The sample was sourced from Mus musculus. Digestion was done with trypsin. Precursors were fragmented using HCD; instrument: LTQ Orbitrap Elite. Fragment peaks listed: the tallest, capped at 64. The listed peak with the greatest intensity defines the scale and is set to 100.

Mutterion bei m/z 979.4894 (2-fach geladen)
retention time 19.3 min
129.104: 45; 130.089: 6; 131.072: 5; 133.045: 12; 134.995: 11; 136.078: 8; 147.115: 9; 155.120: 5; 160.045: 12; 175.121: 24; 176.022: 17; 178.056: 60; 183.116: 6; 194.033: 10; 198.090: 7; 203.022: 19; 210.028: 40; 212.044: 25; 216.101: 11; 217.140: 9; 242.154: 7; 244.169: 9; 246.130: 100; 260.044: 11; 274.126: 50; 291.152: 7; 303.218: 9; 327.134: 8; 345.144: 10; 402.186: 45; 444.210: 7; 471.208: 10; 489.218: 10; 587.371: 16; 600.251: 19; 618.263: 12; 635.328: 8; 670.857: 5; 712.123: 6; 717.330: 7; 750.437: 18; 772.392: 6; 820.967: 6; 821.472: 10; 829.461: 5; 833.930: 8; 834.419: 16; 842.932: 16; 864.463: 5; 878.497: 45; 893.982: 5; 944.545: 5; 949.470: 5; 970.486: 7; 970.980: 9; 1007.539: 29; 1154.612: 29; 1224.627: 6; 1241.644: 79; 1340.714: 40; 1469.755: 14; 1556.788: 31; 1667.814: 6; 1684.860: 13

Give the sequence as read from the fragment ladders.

Precursor at m/z 979.4894 and 2+, hence neutral mass 1956.964 Da.

Reading from the C-terminal end, the y series starts at water plus a proton (19.018):
y1 175.121: +156.103 = R
y2 303.218: +128.097 = K
y? 587.371: +284.153 = a gap consistent with Q + R
y? 750.437: +163.066 = Y
y? 821.472: +71.035 = A
y? 878.497: +57.025 = G
y? 1007.539: +129.042 = E
y? 1154.612: +147.073 = F
y? 1241.644: +87.032 = S
y? 1340.714: +99.070 = V
y? 1469.755: +129.041 = E
y? 1556.788: +87.033 = S
y? 1684.860: +128.072 = Q
From the final y ion to the whole peptide (MH+): 273.11 = a gap consistent with C(+57.02) + L/I, or S + W

b ladder (N-terminus first), start = proton (1.007):
b2 274.126: +273.119 = a gap consistent with C(+57.02) + L/I, or S + W
b3 402.186: +128.060 = Q
b4 489.218: +87.032 = S
b5 618.263: +129.045 = E
b6 717.330: +99.067 = V

That gives [273.119 Da]QSEVSFEGAY[284.153 Da]KR; these steps do not settle the rest.

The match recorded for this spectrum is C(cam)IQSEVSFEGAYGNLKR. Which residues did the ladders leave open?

The gap of 273.119 is C(cam)I, calculated 273.115.
The gap of 284.153 is GNL, calculated 284.148.
Its calculated mass is 1956.936 Da, and the precursor gives 1956.964.

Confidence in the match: 0.90
Fragment ions:
133.045 a1
136.078 Imm-Y
175.121 y1
198.090 int(QS-18)
216.101 int(QS)
242.154 int(IQ)
246.130 a2
274.126 b2
303.218 y2
327.134 int(QSE-18)
345.144 int(QSE)
402.186 b3
471.208 b4-18
489.218 b4
587.371 y5
600.251 b5-18
618.263 b5
670.857 y12^2
717.330 b6
750.437 y6
821.472 y7
833.930 y15-18^2
834.419 y15-17^2
842.932 y15^2
878.497 y8
970.486 parent-18^2
970.980 parent-17^2
1007.539 y9
1154.612 y10
1224.627 y11-17
1241.644 y11
1340.714 y12
1469.755 y13
1556.788 y14
1667.814 y15-17
1684.860 y15